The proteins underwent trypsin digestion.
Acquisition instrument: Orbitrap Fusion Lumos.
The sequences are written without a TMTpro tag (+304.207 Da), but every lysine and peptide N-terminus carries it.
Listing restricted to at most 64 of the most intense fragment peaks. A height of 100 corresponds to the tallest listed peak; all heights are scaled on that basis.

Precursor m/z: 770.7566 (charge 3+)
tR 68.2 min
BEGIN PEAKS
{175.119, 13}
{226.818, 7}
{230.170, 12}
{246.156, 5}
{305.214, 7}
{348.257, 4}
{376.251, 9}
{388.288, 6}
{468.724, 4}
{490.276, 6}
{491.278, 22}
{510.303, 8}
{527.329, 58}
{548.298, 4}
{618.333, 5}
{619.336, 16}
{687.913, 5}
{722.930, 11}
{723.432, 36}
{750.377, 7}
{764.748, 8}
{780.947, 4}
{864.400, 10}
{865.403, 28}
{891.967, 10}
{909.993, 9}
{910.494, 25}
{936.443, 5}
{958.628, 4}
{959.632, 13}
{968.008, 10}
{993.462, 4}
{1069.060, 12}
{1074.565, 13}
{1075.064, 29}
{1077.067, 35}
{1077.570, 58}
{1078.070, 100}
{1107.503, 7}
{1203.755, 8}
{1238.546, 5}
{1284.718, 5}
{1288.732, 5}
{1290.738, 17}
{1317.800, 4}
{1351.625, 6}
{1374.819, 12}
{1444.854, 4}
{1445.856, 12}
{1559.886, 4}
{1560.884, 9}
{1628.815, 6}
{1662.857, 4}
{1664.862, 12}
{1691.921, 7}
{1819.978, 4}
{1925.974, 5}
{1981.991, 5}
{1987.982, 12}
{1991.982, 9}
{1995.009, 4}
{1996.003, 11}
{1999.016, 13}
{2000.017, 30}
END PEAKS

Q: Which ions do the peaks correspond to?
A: {"175.119": "y1", "246.156": "y2", "527.329": "y5", "959.632": "y6", "1203.755": "y8", "1317.800": "y9", "1374.819": "y10", "687.913": "y10++", "1445.856": "y11", "723.432": "y11++", "1560.884": "y12", "780.947": "y12++", "1691.921": "y13", "1819.978": "y15", "910.494": "y15++", "968.008": "y16++", "376.251": "b1", "491.278": "b2", "548.298": "b3", "619.336": "b4", "750.377": "b5", "865.403": "b6", "936.443": "b7", "993.462": "b8", "1107.503": "b9", "1238.546": "b10", "1351.625": "b11", "510.303": "y5-NH3", "348.257": "a1", "764.748": "precursor-H2O+++", "305.214": "tag ion"}

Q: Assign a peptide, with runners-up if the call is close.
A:
1) ADGAMDAGNMLKPALAR - 99%

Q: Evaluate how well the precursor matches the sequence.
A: A theoretical m/z of 770.7566 puts the error at -0.1 ppm.

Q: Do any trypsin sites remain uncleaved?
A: No missed sites.